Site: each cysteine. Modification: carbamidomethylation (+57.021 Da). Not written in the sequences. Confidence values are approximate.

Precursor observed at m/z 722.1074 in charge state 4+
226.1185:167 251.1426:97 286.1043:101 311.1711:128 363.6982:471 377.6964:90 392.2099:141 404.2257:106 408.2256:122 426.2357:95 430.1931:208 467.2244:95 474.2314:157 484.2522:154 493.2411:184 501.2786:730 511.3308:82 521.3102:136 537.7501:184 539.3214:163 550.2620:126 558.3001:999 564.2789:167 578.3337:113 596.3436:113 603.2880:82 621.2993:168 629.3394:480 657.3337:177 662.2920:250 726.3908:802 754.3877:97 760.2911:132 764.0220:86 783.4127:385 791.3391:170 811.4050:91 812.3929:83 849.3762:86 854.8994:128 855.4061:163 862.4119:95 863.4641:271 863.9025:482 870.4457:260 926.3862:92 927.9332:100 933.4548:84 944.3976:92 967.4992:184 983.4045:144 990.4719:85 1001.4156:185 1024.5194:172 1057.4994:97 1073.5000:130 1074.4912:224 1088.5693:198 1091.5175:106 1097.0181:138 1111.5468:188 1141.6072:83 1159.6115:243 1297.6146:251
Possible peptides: unknown
Measured neutral mass: 2884.400 Da

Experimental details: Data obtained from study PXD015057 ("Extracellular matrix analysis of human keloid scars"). The sample was sourced from Homo sapiens. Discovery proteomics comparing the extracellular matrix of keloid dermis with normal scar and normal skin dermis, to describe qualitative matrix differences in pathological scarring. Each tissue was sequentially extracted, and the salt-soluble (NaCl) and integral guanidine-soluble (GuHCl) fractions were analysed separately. Conditions of this sample: material: dermis (de-epithelialized skin); extract: 4 M guanidine hydrochloride (integral ECM fraction). Enzymatic digestion was performed using trypsin. Mass spectrometer: Q Exactive.